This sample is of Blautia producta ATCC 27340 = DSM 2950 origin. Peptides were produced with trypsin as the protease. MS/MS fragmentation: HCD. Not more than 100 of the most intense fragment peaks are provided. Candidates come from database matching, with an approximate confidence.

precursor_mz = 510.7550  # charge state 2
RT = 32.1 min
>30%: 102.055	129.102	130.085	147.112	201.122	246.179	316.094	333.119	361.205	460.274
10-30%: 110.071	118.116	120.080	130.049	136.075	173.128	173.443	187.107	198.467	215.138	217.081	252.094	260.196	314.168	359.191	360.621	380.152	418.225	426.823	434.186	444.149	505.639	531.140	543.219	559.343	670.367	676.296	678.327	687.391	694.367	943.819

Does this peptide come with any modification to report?
Modified: yes (oxidation on M3).

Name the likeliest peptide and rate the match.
{"EGM[Oxidation]QVVDVK": "firm, 99%"}

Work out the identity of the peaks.
129.102 [y1-H2O] | 246.179 [y2] | 147.112 [y1] | 316.094 [b3-H2O] | 361.205 [y3] | 102.055 [a1] | 130.085 [y1-NH3] | 333.119 [internal GM[Oxidation]Q] | 460.274 [y4] | 444.149 [b4-H2O] | 559.343 [y5] | 543.219 [b5-H2O] | 670.367 [y6-NH3] | 314.168 [internal VVD]

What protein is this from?
LPXTG cell wall anchor domain-containing protein (GXM18_00980, A0ABX6JG19), residues 82 to 90.

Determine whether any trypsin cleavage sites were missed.
No missed sites.

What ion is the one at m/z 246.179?
That peak, m/z 246.179, is y2: the last 2 residues (VK), charge 1+.